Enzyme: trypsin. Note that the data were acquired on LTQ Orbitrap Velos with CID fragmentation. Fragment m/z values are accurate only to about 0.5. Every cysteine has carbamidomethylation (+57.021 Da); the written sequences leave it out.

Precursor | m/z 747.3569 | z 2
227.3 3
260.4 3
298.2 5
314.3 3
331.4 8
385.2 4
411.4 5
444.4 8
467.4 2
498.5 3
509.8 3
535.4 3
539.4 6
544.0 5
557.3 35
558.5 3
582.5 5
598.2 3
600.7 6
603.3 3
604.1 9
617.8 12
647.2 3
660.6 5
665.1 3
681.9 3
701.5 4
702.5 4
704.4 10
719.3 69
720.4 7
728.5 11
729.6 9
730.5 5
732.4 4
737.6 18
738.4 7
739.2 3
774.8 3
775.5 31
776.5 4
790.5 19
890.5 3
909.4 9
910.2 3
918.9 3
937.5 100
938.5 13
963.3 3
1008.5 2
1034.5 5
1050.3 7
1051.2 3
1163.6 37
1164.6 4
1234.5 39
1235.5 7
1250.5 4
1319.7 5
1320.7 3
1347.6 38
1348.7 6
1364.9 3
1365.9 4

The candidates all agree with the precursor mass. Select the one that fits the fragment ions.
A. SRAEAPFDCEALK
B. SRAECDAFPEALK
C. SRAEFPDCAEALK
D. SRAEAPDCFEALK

Option B: SRAECDAFPEALK. Matched b and y ions per candidate: 11 for A, 19 for B, 12 for C and 11 for D.

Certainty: almost certain, 99%
Peak assignments: 937.5 = b(8), 719.3 = b(6), 1234.5 = b(11), 1347.6 = b(12), 1163.6 = b(10), 557.3 = y(5), 775.5 = y(7), 790.5 = b(7), 938.5 = b(8) iso1, 617.8 = b(11)++, 704.4 = y(6), 909.4 = a(8), 604.1 = b(5), 444.4 = b(4), 331.4 = y(3), 720.4 = b(6) iso1, 1235.5 = b(11) iso1, 1348.7 = b(12) iso1, 539.4 = y(5)-H2O, 298.2 = b(3)-NH3, 1319.7 = a(12), 1034.5 = b(9), 1250.5 = y(11), 776.5 = y(7) iso1, 1164.6 = b(10) iso1, 890.5 = y(8), 227.3 = b(2)-NH3, 558.5 = y(5) iso1, 260.4 = y(2), 314.3 = y(3)-NH3